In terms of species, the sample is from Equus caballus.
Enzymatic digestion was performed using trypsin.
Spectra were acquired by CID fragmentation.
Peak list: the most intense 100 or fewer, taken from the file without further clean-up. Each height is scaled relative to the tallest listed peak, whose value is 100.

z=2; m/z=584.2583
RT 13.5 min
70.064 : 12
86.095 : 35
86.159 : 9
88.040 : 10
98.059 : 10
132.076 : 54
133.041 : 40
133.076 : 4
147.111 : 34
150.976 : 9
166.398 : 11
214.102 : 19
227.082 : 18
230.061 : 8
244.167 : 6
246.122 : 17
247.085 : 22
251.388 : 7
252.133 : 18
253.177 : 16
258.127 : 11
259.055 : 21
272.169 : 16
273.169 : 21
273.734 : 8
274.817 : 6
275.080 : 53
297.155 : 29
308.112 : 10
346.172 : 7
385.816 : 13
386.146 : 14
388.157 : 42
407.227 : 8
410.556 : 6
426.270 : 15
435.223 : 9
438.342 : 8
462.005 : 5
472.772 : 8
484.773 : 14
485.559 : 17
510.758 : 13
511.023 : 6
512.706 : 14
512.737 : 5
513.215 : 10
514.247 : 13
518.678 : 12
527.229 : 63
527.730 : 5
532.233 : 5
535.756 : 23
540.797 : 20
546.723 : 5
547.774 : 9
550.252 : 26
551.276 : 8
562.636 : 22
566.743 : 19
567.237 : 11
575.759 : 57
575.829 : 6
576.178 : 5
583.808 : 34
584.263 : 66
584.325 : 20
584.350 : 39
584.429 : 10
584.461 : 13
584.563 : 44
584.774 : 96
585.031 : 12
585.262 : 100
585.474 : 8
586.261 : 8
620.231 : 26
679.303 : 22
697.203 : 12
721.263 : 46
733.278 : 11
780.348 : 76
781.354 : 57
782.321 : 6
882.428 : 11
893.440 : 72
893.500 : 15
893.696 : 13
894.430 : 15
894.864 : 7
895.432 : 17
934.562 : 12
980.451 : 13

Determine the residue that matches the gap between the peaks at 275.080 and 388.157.
The residue mass of leucine or isoleucine (L/I) is 113.084, which matches the gap of 113.077.

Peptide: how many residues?
9 residues in total.

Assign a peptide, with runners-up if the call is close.
NC[Carbamidomethyl]LTEDYPR, probability 0.99

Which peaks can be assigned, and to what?
mz,ion
272.169,y2
550.252,y4
679.303,y5
780.348,y6
893.440,y7
527.229,y8²⁺
275.080,b2
388.157,b3
733.278,b6
247.085,a2
70.064,immonium P
86.095,immonium L/I
88.040,immonium D
133.041,immonium C(cam)
527.730,y8²⁺ M+1
781.354,y6 M+1

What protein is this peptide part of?
Epididymal sperm-binding protein 1 (ELSPBP1, A0A9L0SM97), residues 65 to 73.

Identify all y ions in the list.
y2, y4, y5, y6, y7 and y8.